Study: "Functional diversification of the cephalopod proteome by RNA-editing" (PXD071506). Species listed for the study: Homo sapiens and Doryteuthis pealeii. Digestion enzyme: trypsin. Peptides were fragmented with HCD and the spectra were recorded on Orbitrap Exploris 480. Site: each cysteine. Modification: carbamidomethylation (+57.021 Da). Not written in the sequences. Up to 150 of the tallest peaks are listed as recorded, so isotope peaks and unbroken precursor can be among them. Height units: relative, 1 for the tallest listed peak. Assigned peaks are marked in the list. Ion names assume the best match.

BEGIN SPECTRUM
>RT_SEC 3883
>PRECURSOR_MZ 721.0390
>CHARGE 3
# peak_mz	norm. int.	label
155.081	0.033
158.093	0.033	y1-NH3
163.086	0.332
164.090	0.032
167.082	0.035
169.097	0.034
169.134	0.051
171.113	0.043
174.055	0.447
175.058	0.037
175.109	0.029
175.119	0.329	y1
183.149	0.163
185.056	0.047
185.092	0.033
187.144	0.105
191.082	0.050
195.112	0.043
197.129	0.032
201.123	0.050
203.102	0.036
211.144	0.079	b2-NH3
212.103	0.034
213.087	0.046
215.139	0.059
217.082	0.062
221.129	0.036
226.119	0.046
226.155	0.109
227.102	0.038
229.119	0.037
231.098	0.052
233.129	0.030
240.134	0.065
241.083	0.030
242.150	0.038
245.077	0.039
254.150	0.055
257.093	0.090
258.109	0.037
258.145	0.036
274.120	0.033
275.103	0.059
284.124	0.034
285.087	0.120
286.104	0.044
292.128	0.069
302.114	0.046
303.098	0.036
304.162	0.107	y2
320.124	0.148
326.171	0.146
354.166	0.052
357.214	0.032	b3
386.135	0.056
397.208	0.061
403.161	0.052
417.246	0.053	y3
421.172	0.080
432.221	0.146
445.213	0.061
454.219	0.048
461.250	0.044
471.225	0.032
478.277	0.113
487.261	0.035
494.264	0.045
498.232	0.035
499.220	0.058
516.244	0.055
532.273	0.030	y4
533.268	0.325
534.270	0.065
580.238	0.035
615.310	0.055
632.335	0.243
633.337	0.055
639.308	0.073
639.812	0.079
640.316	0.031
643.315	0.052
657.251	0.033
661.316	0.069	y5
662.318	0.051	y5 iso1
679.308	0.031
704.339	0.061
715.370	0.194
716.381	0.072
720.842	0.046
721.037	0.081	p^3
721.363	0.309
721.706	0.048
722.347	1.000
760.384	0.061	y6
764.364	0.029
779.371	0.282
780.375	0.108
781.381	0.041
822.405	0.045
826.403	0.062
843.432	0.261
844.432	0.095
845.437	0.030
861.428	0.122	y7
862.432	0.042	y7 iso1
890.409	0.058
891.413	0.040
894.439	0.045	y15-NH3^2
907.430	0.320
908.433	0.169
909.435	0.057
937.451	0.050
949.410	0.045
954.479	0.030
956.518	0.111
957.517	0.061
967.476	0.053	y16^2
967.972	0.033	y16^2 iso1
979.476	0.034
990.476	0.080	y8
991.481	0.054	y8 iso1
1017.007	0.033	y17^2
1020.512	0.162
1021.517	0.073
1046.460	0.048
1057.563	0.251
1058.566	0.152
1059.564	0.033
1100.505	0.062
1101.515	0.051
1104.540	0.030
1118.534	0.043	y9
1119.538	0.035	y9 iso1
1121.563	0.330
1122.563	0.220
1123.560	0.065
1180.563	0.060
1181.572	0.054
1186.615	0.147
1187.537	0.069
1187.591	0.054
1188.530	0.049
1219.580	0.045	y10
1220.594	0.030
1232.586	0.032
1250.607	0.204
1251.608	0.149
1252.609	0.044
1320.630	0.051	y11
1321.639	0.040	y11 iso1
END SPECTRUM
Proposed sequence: KVEQDLKTTQETVEDLER
Chance of being right: 0.99
Modifications: none
Formula: C90H153N25O36
Monoisotopic mass: 2160.0910 Da
Precursor error: +1.9 ppm